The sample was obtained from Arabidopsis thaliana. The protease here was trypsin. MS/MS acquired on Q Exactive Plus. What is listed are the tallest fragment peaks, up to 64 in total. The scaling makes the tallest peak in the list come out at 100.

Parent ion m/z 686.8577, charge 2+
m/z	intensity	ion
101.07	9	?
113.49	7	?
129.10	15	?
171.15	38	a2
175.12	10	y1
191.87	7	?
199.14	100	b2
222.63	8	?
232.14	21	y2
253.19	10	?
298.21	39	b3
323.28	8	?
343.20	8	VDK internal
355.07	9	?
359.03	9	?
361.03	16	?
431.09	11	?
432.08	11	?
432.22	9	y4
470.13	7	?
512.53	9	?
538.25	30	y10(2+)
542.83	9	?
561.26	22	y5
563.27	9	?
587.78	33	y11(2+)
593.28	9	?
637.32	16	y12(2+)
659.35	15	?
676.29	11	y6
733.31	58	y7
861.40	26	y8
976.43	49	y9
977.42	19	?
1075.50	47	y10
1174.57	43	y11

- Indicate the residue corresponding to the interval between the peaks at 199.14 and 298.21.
  The step is 99.07; valine (V) has residue mass 99.07 and matches it.

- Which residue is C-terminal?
  Residue: arginine (R).

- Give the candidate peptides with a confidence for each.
  * VVVVDKGDEAEGR [near certain, 99%]

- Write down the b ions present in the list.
  b2 and b3.

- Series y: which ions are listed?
  y1, y2, y4, y5, y6, y7, y8, y9, y10, y11 and y12.

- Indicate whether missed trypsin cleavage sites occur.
  1 (after K6).

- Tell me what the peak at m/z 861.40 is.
  m/z 861.40 corresponds to y8, i.e. the last 8 residues (KGDEAEGR), charge 1+.